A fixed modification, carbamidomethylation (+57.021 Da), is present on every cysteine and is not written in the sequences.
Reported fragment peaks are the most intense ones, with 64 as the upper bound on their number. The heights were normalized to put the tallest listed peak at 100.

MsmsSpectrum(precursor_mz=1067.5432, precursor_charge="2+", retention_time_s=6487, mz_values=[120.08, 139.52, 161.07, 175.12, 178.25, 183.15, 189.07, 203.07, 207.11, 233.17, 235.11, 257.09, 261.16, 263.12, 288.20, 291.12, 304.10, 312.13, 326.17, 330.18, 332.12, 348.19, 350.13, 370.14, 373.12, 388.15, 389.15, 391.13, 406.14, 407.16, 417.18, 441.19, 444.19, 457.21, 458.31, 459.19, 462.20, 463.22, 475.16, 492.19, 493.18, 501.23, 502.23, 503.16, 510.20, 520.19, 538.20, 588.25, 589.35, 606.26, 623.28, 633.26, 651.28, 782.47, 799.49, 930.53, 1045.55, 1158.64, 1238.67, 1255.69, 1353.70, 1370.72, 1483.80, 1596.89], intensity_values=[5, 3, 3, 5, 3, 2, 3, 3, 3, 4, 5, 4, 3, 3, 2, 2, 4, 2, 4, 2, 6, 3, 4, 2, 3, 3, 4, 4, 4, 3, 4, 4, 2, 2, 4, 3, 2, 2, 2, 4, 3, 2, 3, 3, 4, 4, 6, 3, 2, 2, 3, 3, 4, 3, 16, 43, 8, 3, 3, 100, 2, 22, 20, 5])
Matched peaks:
y1	175.12
y2	288.20
y4	458.31
y5	589.35
y7	799.49
y8	930.53
y9	1045.55
y10	1158.64
y11	1255.69
y12	1370.72
y13	1483.80
y14	1596.89
b2	189.07
b3	304.10
b4	391.13
b5	538.20
b6	651.28
y11-17	1238.67
y12-17	1353.70
b4-18	373.12
b5-18	520.19
a2	161.07
a5	510.20
a6	623.28
int. DS	203.07
int. SF-28	207.11
int. FI-28	233.17
int. SF	235.11
int. FI	261.16
int. LDP	326.17
int. SFI-18	330.18
int. DSF-18	332.12
int. SFI	348.19
int. DSF	350.13
int. PLDM	457.21
int. DSFI	463.22
immonium F	120.08
Top candidate: GMDSFILDPLDMPLMGLLR
Match confidence: 0.99
Could also be: -
Modifications: none
Theoretical neutral mass: 2133.0672 Da
Intensity explained: 81%
Bond coverage: 15 of 18
Precursor neutral mass: 2133.072 Da
Order taken from the database: G1-M2, P13-L14, G16-L17

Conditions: Sampled organism(s): Moorella thermoacetica ATCC 39073. Recorded for this sample: strain: ATCC 39073. The sample was digested using trypsin. Instrument: Orbitrap Fusion Lumos, HCD.